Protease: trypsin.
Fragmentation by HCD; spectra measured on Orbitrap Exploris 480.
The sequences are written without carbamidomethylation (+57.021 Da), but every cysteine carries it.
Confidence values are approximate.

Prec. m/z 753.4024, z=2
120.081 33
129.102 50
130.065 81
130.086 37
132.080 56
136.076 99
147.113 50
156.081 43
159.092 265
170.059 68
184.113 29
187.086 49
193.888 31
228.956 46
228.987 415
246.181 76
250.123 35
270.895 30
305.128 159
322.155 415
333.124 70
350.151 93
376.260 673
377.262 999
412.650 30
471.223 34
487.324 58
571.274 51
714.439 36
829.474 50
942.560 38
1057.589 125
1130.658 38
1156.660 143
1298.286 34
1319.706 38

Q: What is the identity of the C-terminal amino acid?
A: Lysine, symbol K.

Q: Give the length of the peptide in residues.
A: A total of 12 residues.

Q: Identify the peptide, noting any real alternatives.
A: WYVDLDNIQIVK
Estimated confidence: 99%
Could also be: n/a

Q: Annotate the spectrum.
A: a2 = 322.155 | imm W = 159.092 | y10 = 1156.660 | y9 = 1057.589 | imm Y = 136.076 | b2 = 350.151 | y2 = 246.181 | y4 = 487.324 | y1 = 147.113 | y7 = 829.474 | y1-H2O = 129.102 | y8 = 942.560 | y11 = 1319.706 | y1-NH3 = 130.086 | internal-DNIQ = 471.223

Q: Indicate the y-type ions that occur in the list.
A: y1, y2, y4, y7, y8, y9, y10 and y11.

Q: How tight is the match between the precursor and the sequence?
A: Referenced to the computed m/z of 753.4036, the error is -1.5 ppm.

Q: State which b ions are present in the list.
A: b2.

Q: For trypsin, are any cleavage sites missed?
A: No, none.